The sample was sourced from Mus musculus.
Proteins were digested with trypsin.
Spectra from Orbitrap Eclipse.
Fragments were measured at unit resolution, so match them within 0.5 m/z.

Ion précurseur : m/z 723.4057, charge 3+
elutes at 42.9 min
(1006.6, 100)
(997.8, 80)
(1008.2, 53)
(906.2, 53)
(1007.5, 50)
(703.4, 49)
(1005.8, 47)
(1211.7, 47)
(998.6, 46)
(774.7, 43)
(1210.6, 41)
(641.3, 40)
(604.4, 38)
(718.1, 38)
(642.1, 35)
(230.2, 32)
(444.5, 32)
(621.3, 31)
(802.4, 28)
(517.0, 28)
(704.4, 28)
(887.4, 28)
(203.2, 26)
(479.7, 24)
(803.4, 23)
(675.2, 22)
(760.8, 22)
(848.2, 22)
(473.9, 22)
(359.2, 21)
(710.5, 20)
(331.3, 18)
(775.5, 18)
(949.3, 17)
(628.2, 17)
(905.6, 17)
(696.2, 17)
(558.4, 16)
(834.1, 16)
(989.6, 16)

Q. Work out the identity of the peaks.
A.
ion	m/z
y5	621.3
y7 +HE	887.4
y7++	444.5
y10 +PLL	1210.6
y16++	905.6
b1 +(+229.16)-E	359.2
b5	703.4
b6 +V	802.4
b7++ +R	479.7
b10++ +PLL	641.3
b11+++ +H	473.9
b12++ +E	774.7
b13++ +F	848.2
b16++ +LAD	997.8
a1	331.3
b4 or y16+++	604.4
b5 isotope	704.4

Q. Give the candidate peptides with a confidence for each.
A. (+229.16)-EGSTVVRPLLHEFLADR
ID confidence: 99%
Close rivals: nothing close

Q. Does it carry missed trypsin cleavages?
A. No.

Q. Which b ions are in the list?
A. b1, b5, b6, b7, b10, b11, b12, b13 and b16.